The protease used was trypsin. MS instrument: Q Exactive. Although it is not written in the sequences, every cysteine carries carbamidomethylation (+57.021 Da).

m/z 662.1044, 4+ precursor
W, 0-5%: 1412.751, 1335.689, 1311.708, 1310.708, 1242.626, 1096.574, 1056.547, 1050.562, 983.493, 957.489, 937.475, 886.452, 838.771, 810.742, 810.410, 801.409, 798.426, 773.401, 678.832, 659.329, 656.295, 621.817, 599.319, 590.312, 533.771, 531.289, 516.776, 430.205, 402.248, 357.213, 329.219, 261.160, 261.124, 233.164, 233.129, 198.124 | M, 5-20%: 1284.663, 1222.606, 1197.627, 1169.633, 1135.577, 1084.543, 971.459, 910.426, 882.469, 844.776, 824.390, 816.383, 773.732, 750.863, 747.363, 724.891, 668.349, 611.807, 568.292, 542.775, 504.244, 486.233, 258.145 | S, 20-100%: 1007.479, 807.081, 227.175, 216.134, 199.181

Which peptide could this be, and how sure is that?
LLTGDRPEPAFLISKPYSEEQVR, almost certain

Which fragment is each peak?
198.124 -> internal SK-H2O | 199.181 -> a2 | 216.134 -> internal SK | 227.175 -> b2 | 233.129 -> internal PY-CO | 233.164 -> internal FL-CO | 261.124 -> internal PY | 261.160 -> internal FL | 329.219 -> internal ISK | 402.248 -> y3 | 430.205 -> internal TGDR | 504.244 -> y8++ | 516.776 -> b10-H2O++ | 531.289 -> y4 | 568.292 -> y9++ | 590.312 -> b11-H2O++ | 599.319 -> b11++ | 611.807 -> y10++ | 668.349 -> y11++ | 724.891 -> y12++ | 747.363 -> y6 | 773.401 -> y20+++ | 773.732 -> y20+++ M+1 | 798.426 -> y13++ | 807.081 -> y21+++ | 844.776 -> y22+++ | 882.469 -> b8 | 910.426 -> y7 | 1007.479 -> y8 | 1050.562 -> b10 | 1135.577 -> y9 | 1169.633 -> a11 | 1197.627 -> b11 | 1222.606 -> y10 | 1310.708 -> b12 | 1311.708 -> b12 M+1 | 1335.689 -> y11